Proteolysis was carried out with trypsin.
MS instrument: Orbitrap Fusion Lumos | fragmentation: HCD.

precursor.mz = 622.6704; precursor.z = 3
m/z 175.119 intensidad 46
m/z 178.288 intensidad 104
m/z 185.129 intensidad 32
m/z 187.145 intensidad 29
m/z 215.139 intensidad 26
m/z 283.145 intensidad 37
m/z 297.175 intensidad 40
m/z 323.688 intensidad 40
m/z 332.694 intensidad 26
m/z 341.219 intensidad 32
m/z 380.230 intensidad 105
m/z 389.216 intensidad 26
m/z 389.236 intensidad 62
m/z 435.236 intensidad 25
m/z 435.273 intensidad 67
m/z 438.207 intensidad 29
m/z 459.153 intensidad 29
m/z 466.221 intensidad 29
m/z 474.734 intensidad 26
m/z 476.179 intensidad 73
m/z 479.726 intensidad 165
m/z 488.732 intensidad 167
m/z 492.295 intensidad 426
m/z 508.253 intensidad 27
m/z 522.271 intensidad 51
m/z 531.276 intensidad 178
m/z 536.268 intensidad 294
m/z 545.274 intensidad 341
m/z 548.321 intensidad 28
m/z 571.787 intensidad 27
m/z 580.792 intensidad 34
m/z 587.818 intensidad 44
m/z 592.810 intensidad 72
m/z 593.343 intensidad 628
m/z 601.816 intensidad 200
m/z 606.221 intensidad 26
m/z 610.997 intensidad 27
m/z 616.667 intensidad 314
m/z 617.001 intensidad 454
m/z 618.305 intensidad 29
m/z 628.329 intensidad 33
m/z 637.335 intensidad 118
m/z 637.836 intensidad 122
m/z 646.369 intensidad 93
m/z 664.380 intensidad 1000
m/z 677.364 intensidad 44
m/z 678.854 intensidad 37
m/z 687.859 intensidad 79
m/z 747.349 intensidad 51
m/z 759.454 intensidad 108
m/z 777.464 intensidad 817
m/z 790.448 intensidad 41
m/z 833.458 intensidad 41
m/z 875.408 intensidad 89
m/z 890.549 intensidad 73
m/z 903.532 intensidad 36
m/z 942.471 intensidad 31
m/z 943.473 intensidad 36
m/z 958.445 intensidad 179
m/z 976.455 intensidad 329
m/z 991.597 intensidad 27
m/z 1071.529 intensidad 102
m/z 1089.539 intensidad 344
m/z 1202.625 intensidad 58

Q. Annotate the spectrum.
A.
664.380 y6
777.464 y7
593.343 y5
617.001 p-17(3+)
492.295 y4
1089.539 b9
545.274 b9(2+)
976.455 b8
616.667 p-18(3+)
536.268 b9-18(2+)
601.816 b10(2+)
958.445 b8-18
488.732 b8(2+)
479.726 b8-18(2+)
637.836 b11(2+) isotope
637.335 b11(2+)
759.454 y7-18
380.230 y7-18(2+)
1071.529 b9-18
646.369 y6-18
875.408 b7
687.859 b12(2+)
890.549 y8
592.810 b10-18(2+)
435.273 y3
389.236 y7(2+)
1202.625 b10
747.349 b6
175.119 y1
297.175 y5(2+)
323.688 y6-18(2+)
283.145 a2
678.854 b12-18(2+)
628.329 b11-18(2+)
185.129 int. LA
438.207 b7(2+)
618.305 b5
187.145 int. TL-28
508.253 int. HLEQ
991.597 y9
332.694 y6(2+)
215.139 int. TL

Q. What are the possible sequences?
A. FYGHLEQTLLATGFIR
Match confidence: 99%